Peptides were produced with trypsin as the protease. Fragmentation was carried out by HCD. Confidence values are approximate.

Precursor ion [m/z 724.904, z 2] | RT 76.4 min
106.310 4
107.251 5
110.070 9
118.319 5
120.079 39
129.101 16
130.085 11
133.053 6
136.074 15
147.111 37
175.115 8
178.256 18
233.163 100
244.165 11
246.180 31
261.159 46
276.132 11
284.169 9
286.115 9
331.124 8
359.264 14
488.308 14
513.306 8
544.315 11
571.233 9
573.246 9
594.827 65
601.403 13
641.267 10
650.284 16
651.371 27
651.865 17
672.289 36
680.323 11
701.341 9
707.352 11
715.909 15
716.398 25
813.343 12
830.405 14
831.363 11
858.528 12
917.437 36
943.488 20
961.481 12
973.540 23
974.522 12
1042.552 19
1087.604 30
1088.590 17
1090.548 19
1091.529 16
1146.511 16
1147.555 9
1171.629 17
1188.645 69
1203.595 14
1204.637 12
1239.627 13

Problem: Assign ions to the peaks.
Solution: 147.111 (y1); 246.180 (y2); 359.264 (y3); 488.308 (y4); 601.403 (y5); 858.528 (y7); 973.540 (y8); 1087.604 (y9); 1188.645 (y10); 594.827 (y10^2+); 651.371 (y11^2+); 261.159 (b2); 961.481 (b8); 1090.548 (b9); 129.101 (y1-H2O); 130.085 (y1-NH3); 1171.629 (y10-NH3); 830.405 (b7-H2O); 943.488 (b8-H2O); 233.163 (a2); 715.909 (prec-H2O^2+); 716.398 (prec-NH3^2+); 331.124 (TND internal); 120.079 (immonium F)

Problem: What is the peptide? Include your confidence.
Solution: FLTNDEKLEIVK
Confidence in the match: very strong, 99%

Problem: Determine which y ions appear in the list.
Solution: y1, y2, y3, y4, y5, y7, y8, y9, y10 and y11.

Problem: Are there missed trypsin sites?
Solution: 1 skipped, after K7.

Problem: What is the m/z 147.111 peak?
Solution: The peak at m/z 147.111 is assigned to y1, which represents the last residue (K), charge 1+.

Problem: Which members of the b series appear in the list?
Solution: b2, b8 and b9.